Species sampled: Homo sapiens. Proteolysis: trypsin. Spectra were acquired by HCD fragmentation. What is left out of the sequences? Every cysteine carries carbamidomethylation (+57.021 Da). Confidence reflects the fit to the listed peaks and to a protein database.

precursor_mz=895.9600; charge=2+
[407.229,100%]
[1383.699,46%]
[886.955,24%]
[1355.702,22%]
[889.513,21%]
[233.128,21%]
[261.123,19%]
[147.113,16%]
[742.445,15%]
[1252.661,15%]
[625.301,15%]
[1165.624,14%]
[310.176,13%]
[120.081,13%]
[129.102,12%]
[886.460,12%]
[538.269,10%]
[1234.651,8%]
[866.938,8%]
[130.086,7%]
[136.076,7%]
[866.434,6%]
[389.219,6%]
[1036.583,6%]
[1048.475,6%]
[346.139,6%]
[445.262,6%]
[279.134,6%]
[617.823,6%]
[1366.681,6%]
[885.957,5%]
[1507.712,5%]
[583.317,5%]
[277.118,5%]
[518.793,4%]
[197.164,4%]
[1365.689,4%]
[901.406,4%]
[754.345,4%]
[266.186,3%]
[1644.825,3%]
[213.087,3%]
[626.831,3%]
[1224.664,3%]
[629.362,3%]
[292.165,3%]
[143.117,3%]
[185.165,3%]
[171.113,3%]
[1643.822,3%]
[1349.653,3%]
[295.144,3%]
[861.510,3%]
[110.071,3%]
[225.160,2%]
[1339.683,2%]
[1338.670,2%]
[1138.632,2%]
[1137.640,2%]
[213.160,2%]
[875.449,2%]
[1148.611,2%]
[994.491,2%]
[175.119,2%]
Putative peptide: (+42.01)-KISATSIFFESMPYK (confidence 0.99)
PTMs: acetylation on the N-terminus | Cleavages seen: 11 of 14 | Species: Homo sapiens | Measured neutral mass: 1789.905 Da | Stretches of unproven order: S3-A4, T5-I7
Peaks accounted for: [(147.11, "y1"), (310.18, "y2"), (407.23, "y3"), (538.27, "y4"), (625.30, "y5"), (754.35, "y6"), (901.41, "y7"), (1048.48, "y8"), (1349.65, "y11"), (1507.71, "y13"), (171.11, "b1"), (129.10, "y1-H2O"), (130.09, "y1-NH3"), (292.17, "y2-H2O"), (389.22, "y3-H2O"), (266.19, "b2-H2O"), (1366.68, "b12-H2O"), (143.12, "a1"), (886.96, "precursor-H2O++"), (233.13, "int. PY-CO"), (261.12, "int. PY"), (277.12, "int. FE"), (295.14, "int. FF"), (120.08, "imm F"), (136.08, "imm Y")]